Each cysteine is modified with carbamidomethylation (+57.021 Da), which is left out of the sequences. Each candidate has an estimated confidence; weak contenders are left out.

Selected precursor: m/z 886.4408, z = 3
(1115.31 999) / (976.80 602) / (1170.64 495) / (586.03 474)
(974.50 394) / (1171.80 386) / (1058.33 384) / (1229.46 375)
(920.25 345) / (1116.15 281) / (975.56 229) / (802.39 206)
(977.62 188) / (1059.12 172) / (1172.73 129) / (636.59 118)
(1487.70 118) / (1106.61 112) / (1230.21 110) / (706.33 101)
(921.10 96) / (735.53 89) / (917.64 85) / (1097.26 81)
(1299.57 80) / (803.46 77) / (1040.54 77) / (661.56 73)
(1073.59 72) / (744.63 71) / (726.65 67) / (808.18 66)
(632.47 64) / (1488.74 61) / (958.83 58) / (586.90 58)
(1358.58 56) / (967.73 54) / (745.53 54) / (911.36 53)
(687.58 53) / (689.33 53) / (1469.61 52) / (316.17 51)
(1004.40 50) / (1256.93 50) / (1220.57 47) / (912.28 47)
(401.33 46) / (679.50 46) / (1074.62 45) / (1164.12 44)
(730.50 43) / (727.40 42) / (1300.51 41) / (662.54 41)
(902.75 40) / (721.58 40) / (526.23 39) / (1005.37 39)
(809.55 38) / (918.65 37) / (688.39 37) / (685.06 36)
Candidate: AEDINYINAHGTSTPVGDGLETAAIK, high, 99%
Formula: C114H181N31O42; Theoretical neutral mass: 2656.2980 Da; Error: +1.0 ppm; Share of listed intensity explained: 66%; Backbone bonds with an ion: 15 of 25; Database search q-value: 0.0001; Protein's organism: Bdellovibrio bacteriovorus; Order not shown by the fragments: A1-E2, N8-G11, D18-L20, E21-A23, A24-K26
Fragment assignments:
632.47	y6
917.64	y9
974.50	y10
1073.59	y11
1170.64	y12
586.03	y12++
636.59	y13++
730.50	y15++
920.25	y19++
976.80	y20++
1058.33	y21++
1115.31	y22++
1229.46	y24++
316.17	b3
706.33	b6
1299.57	b12
1487.70	b14
1164.12	b23++
727.40	y7-H2O
526.23	b5-NH3
689.33	b6-NH3
1469.61	b14-H2O
735.53	b14-H2O++
802.39	y8 or b7-NH3
918.65	y9 13C
975.56	y10 13C
1074.62	y11 13C
1300.51	b12 13C
1488.74	b14 13C

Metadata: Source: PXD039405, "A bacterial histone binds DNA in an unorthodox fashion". Conditions of this sample: organism: Bdellovibrio bacteriovorus; material: cells; extract: sucrose gradient top fraction (soluble cytosolic proteins); method: LTQ Orbitrap Velos, CID, 120 min stepped gradient. For digestion, trypsin was used. The spectra were recorded with CID fragmentation. Expect fragment mass errors of up to 0.5 m/z.